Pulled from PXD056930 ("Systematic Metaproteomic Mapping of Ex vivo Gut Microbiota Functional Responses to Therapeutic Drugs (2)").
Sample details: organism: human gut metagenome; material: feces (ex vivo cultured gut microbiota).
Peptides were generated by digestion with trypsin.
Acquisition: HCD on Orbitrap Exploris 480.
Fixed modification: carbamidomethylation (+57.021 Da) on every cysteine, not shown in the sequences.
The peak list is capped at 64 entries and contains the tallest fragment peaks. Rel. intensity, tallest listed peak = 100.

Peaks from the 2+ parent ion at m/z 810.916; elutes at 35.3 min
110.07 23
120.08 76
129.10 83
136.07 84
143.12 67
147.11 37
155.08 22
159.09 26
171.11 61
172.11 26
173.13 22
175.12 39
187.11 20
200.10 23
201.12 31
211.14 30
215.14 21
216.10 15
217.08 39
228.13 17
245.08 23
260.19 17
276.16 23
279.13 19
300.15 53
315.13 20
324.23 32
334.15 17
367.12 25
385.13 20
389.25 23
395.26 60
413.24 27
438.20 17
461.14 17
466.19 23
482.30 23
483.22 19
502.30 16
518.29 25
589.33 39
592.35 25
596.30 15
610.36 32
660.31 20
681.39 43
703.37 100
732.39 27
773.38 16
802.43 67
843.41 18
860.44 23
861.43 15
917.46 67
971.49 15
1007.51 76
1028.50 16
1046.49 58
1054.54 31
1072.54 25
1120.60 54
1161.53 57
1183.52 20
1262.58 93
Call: QADSVIFQTENQLK
How sure: 99%
Could also be: none
PTMs: none
Molecular formula: C70H113N19O25
Share of listed intensity explained: 25%
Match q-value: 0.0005
Precursor neutral mass: 1619.817 Da
Order taken from the database: Q1-A2, S4-V5, T9-E10, N11-Q12
Assigned peaks:
  147.11 y1
  260.19 y2
  502.30 y4
  732.39 y6
  860.44 y7
  1007.51 y8
  1120.60 y9
  200.10 b2
  315.13 b3
  129.10 y1-H2O
  843.41 y7-NH3
  385.13 b4-NH3
  483.22 b5-H2O
  596.30 b6-H2O
  172.11 a2
  120.08 imm(F)